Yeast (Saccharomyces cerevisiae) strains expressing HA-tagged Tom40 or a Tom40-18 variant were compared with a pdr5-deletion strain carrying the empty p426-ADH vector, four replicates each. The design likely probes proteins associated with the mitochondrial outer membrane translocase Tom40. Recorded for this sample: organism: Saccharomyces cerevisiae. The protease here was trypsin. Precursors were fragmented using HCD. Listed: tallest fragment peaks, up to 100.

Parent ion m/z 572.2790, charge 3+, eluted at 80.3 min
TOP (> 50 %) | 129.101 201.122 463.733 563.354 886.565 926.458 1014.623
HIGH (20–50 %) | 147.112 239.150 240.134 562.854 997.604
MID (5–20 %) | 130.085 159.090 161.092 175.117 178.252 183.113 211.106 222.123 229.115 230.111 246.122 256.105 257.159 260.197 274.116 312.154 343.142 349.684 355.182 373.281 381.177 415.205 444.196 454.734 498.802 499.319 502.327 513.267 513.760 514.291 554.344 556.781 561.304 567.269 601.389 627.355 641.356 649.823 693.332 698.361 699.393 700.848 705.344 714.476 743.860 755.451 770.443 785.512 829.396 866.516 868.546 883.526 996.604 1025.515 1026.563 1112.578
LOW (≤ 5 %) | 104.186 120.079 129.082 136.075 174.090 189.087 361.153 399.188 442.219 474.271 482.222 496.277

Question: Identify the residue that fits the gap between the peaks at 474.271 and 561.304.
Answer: The spacing comes out at 87.033. That corresponds to serine (S), residue mass 87.032.

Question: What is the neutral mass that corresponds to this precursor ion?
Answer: Neutral mass = 3 × (m/z − 1.00728) = 1713.815 Da.

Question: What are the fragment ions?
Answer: 175.117 -> y1 +R, 474.271 -> y4 +AID, 561.304 -> y5 +S, 698.361 -> y6 +H, 349.684 -> y6++, 829.396 -> y7 +M, 415.205 -> y7++, 926.458 -> y8 +P, 463.733 -> y8++, 1025.515 -> y9 +V, 513.267 -> y9++, 556.781 -> y10++ +S, 649.823 -> y11++ +W, 693.332 -> y12++ +S, 743.860 -> y13++ +T, 229.115 -> b2 +EV, 211.106 -> b2-H2O, 312.154 -> b3-H2O, 399.188 -> b4-H2O, 201.122 -> a2, 343.142 -> int(SWS-H2O), 361.153 -> int(SWS), 159.090 -> Imm-W

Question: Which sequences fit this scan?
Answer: EVTSWSVPMHSAIDR
How sure: almost certain, 99%

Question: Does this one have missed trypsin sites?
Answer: No site was missed.